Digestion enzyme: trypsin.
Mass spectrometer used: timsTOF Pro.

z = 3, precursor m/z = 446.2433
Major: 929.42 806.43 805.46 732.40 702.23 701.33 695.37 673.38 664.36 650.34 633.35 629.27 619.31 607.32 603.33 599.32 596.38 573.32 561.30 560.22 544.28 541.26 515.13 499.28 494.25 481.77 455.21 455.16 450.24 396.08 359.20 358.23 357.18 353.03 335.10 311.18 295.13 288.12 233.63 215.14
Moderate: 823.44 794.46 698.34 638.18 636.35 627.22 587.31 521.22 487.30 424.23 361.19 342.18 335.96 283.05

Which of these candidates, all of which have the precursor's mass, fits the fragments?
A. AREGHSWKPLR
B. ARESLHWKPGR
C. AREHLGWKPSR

Answer: C

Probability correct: 90%
Peak assignments: {"359.20": "y3", "487.30": "y4", "673.38": "y5", "633.35": "y10++", "357.18": "b3", "494.25": "b4", "607.32": "b5", "664.36": "b6", "342.18": "y3-NH3", "481.77": "y8-H2O++"}